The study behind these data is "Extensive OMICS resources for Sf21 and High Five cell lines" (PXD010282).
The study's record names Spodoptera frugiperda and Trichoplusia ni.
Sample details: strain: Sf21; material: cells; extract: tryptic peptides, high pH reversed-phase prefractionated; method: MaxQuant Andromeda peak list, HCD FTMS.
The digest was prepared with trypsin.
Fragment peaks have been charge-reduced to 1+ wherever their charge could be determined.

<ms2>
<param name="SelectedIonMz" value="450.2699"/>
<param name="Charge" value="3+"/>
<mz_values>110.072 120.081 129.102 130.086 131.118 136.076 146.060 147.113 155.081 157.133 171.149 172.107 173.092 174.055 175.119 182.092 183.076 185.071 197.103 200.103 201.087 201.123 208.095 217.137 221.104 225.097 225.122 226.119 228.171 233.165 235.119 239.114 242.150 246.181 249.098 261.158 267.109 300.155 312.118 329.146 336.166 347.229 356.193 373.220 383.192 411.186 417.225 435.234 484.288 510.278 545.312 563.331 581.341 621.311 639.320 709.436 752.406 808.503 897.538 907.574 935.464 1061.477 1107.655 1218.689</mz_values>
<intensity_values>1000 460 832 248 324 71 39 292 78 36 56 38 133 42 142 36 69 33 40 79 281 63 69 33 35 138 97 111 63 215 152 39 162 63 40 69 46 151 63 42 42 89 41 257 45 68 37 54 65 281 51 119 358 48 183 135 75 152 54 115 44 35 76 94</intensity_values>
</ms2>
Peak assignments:
110.072 imm H
129.102 y1-H2O
581.341 y5
147.113 y1
130.086 y1-NH3
242.150 b2
808.503 y7
300.155 int(AEV)
709.436 y6
563.331 y5-H2O
907.574 y8
225.122 b2-NH3
1218.689 y11-NH3
347.229 y3
1107.655 y10
484.288 y4
228.171 y2-H2O
246.181 y2
435.234 int(PHTV)
329.146 int(QAE)
336.166 int(PHT)
Best hit: LQAEVVKPHTVK, probability 99%
Precursor mass error: +0.3 ppm; Neutral mass: 1347.788 Da; Order not shown by the fragments: L1-Q2, A3-E4